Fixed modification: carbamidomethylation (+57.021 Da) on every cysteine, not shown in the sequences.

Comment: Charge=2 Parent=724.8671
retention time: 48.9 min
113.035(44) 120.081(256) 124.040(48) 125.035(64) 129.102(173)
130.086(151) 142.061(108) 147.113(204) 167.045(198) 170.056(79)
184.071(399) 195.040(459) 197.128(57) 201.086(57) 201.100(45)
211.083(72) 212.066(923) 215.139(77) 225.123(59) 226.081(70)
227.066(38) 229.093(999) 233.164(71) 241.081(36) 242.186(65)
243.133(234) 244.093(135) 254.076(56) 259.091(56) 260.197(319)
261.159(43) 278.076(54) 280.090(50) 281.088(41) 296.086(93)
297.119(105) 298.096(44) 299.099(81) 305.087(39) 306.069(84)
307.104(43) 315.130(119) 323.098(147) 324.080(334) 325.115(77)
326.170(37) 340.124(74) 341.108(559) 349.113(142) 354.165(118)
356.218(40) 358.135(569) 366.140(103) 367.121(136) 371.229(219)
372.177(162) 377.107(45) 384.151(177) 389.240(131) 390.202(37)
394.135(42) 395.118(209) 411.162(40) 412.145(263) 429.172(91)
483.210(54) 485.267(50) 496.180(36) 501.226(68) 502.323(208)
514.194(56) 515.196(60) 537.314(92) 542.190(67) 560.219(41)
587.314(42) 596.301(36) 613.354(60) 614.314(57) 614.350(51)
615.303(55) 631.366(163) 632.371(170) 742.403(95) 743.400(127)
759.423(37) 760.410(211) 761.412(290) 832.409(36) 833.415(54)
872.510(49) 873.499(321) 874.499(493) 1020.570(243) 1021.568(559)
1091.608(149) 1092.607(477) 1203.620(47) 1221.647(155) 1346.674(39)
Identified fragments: 120.081 [Imm-F]; 129.102 [y1-H2O]; 130.086 [y1-NH3]; 147.113 [y1]; 201.086 [int EA]; 201.100 [a2]; 211.083 [b2-H2O]; 212.066 [b2-NH3]; 215.139 [int LQ(+0.98)-CO]; 226.081 [int NE-H2O]; 229.093 [b2]; 233.164 [int FL-CO]; 241.081 [int Q(+0.98)E-H2O]; 242.186 [y2-H2O]; 243.133 [int LQ(+0.98)]; 244.093 [int NE]; 259.091 [int Q(+0.98)E]; 260.197 [y2]; 261.159 [int FL]; 297.119 [int NEA-H2O]; 315.130 [int NEA]; 340.124 [b3-H2O]; 341.108 [b3-NH3]; 354.165 [int LQ(+0.98)E-H2O]; 356.218 [int LEL]; 358.135 [b3]; 371.229 [y3-H2O]; 372.177 [int LQ(+0.98)E]; 389.240 [y3]; 390.202 [int FLQ(+0.98)]; 411.162 [b4-H2O]; 412.145 [b4-NH3]; 429.172 [b4]; 502.323 [y4]; 613.354 [y5-H2O]; 631.366 [y5]; 742.403 [y6-H2O]; 760.410 [y6]; 873.499 [y7]; 1020.570 [y8]; 1203.620 [y10-NH3]
Rank 1: NNEAFLQ(+0.98)ELELK - very high
Calculated mass: 1447.7195 Da
Intensity explained: 53%
Bonds covered: 10 of 11

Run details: Taxon: Homo sapiens. Proteins were digested with trypsin. Peptides were fragmented with HCD.